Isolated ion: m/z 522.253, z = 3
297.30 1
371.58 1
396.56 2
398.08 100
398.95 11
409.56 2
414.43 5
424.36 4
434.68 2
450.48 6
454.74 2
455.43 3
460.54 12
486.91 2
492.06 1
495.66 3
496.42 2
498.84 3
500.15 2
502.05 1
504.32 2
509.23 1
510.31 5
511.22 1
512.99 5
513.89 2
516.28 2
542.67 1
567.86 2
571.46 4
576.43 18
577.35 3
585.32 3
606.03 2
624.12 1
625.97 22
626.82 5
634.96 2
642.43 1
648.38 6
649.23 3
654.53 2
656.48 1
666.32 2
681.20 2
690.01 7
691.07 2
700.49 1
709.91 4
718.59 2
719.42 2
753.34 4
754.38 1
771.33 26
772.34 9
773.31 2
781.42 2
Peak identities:
y3: 424.36
y6²⁺: 398.08
y7²⁺: 455.43
y9²⁺: 576.43
y10²⁺: 625.97
y11²⁺: 690.01
y11³⁺: 460.54
b4: 414.43
b7: 771.33
b10²⁺: 571.46
b7 M+1: 772.34
Ranked matches:
1. ADKVLEDVRDC(+45.99)QK, probability 0.99
PTMs: methylthio (MMTS) blocking on C11 | Formula: C63H109N19O23S2 | Theoretical neutral mass: 1563.7385 Da | Matched intensity: 65% | Bonds covered: 6 of 12 | Precursor neutral mass: 1563.737 Da | Residues the ladder does not order: A1-D2, L5-E6, V8-D10, C11-K13

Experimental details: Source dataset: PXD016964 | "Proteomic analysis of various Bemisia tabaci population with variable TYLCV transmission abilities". Species of origin: Bemisia tabaci. The digesting enzyme was trypsin. Run on LTQ Orbitrap Velos. The fragment scans are low resolution (about ±0.5 m/z).